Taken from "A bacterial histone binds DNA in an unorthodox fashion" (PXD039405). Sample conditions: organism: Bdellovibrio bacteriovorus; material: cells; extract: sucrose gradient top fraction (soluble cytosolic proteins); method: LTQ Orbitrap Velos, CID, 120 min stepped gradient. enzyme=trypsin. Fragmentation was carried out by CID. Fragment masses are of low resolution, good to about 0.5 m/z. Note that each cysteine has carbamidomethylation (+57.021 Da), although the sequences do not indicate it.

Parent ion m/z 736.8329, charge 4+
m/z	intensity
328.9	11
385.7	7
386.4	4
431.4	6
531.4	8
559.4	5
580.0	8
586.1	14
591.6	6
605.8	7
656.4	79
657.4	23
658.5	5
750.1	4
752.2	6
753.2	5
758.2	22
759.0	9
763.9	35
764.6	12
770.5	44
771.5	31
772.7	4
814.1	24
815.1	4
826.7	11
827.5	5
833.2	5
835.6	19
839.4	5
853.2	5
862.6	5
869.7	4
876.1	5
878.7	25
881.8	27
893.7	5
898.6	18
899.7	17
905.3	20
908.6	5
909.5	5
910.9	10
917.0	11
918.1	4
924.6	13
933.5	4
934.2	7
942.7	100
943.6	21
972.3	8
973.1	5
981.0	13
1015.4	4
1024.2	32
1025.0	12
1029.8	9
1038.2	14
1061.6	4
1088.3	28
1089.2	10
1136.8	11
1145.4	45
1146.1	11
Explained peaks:
mz,ion
431.4,y3 +QQR
559.4,y4 +Q
656.4,y5 +P
328.9,y5 2+
770.5,y6 +N
385.7,y6 2+
898.6,y7 +Q
1061.6,y8 +Y
531.4,y8 2+
1038.2,y17 2+
910.9,y23 3+
750.1,b14 2+
814.1,b15 2+ +Q
878.7,b16 2+ +E
586.1,b16 3+
942.7,b17 2+ +Q
1024.2,b18 2+ +Y
1088.3,b19 2+ +Q
1145.4,b20 2+ +N
763.9,b20 3+
881.8,b23 3+ +PQQ
657.4,y5 iso1
Ranking:
1) TIQSDSTHDRDANGQEQYQNPQQQR (prob. 99%)
Elemental formula: C117H182N42O48
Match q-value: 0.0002
Protein match: Uncharacterized protein (Bd0609, Q6MQ72)
Residues: 28-52
Species: Bdellovibrio bacteriovorus
Measured neutral mass: 2943.302 Da
Order not shown by the fragments: T1-I2, Q3-H8, D9-G14, Q24-R25